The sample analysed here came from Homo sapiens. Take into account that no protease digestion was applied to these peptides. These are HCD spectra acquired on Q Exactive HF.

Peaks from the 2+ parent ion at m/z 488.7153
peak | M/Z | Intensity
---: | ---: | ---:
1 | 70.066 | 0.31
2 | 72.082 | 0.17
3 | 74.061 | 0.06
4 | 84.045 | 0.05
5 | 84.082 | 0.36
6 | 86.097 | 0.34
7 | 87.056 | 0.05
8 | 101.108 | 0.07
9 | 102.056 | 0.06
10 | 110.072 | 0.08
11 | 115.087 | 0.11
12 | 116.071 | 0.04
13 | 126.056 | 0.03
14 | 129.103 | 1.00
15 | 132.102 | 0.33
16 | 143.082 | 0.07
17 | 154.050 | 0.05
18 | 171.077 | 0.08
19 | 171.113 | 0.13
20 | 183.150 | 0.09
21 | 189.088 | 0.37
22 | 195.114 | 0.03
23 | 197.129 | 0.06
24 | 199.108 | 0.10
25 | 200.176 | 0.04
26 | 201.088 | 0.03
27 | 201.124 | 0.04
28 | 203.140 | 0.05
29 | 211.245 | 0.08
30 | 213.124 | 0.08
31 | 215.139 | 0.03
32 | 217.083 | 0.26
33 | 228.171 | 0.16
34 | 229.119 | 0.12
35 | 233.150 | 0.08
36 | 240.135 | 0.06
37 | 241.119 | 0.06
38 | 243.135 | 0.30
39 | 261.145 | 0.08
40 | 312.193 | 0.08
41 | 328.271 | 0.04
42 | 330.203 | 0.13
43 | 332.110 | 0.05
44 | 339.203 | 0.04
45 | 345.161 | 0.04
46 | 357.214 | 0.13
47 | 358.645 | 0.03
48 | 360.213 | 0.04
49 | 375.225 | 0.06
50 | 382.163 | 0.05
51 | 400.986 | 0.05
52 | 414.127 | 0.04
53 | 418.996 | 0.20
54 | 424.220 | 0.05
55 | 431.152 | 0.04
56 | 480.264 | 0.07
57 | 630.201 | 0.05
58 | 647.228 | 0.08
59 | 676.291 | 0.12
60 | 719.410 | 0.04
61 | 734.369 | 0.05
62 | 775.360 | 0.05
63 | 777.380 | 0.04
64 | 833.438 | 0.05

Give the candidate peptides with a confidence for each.
SEDSNNPTL
Confidence in the match: firm, 99%
Alternatives: nothing close

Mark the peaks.
imm P at 70.07 | imm T at 74.06 | imm E-18 at 84.05 | imm L/I at 86.10 | imm N at 87.06 | imm E at 102.06 | y1 at 132.10 | a2 at 189.09 | y2-18 at 215.14 | b2 at 217.08 | y2 at 233.15 | y3-18 at 312.19 | y3 at 330.20 | b3 at 332.11 | int(DSNN) at 431.15 | b6-17 at 630.20 | b6 at 647.23

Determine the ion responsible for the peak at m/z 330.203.
You are looking at y3 at m/z 330.203, which corresponds to the last 3 residues (PTL), charge 1+.

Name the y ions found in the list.
y1, y2 and y3.